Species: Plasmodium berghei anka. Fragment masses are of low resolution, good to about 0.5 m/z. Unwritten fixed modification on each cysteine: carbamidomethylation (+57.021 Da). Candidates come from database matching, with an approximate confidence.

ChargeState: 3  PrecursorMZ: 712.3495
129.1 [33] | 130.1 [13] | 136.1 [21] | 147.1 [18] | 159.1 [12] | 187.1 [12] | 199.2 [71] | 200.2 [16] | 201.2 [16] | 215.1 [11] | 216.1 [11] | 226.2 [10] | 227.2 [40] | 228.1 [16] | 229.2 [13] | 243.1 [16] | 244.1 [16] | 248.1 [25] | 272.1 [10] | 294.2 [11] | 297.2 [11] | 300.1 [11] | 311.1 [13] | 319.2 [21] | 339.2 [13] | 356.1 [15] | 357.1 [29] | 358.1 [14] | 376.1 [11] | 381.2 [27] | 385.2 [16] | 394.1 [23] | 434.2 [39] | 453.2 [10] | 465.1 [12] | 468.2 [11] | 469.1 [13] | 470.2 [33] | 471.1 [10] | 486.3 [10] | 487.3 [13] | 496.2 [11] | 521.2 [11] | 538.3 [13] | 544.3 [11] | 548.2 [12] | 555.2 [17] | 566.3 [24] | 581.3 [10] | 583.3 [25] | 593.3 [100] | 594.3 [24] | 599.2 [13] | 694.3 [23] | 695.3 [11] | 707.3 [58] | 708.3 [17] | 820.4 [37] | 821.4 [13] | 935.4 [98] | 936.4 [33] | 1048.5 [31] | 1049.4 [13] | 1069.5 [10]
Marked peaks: 147.1 y1, 294.2 y2, 381.2 y3, 496.2 y4, 593.3 y5, 297.2 y5++, 707.3 y6, 820.4 y7, 935.4 y8, 468.2 y8++, 1048.5 y9, 227.2 b2, 356.1 b3, 470.2 b4, 583.3 b5, 544.3 b9++, 129.1 y1-H2O, 453.2 b4-NH3, 1069.5 b9-H2O, 199.2 a2, 566.3 b5-NH3 or y10-H2O++, 471.1 b4 isotope, 594.3 y5 isotope, 708.3 y6 isotope, 821.4 y7 isotope, 936.4 y8 isotope, 1049.4 y9 isotope
ID: LLENIECNTLDINPDSFK (99%)
Modifications: only the fixed ones | Elemental formula: C92H147N23O33S | Error: +0.7 ppm | Intensity explained: 58% | Order not fixed by the main ion series: E6-T9